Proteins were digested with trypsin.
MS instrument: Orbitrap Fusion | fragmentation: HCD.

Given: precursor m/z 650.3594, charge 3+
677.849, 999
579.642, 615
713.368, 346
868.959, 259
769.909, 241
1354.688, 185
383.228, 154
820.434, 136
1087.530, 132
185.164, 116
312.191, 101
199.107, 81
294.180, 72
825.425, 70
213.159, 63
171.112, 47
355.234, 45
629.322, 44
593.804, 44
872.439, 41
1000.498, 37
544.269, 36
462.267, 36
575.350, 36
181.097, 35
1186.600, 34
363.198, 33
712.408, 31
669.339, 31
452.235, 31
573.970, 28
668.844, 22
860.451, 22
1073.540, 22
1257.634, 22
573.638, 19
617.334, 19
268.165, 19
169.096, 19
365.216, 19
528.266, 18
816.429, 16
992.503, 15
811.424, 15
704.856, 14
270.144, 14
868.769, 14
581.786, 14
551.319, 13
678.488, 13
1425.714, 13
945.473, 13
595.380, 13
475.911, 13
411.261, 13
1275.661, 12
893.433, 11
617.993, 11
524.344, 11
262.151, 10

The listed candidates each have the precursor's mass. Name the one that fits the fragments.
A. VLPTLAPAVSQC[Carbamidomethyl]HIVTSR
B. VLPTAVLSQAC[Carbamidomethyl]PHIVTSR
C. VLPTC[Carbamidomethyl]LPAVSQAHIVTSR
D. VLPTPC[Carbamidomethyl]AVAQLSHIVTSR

VLPTLAPAVSQC[Carbamidomethyl]HIVTSR, choice A.

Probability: 99%
Ions assigned:
ion	m/z
y12^2+	677.849
y16^3+	579.642
y13^2+	713.368
y16^2+	868.959
y14^2+	769.909
y12	1354.688
PTLA internal	383.228
y15^2+	820.434
y9	1087.530
a2	185.164
LPT internal	312.191
PT internal	199.107
LPT-H2O internal	294.180
b2	213.159
AV internal	171.112
y11^2+	629.322
y10^2+	593.804
y7	872.439
y8	1000.498
y9^2+	544.269
y4	462.267
y5	575.350
PT-H2O internal	181.097
y10	1186.600
y3	363.198
y6	712.408
y12-NH3^2+	669.339
y12-H2O^2+	668.844
y16-NH3^2+	860.451
y11	1257.634
y17^3+	617.334
PAV internal	268.165
AP internal	169.096
y15-H2O^2+	811.424
y13-NH3^2+	704.856
PTLAPA internal	551.319
y13	1425.714
b6	595.380
b4	411.261
b5	524.344
y2	262.151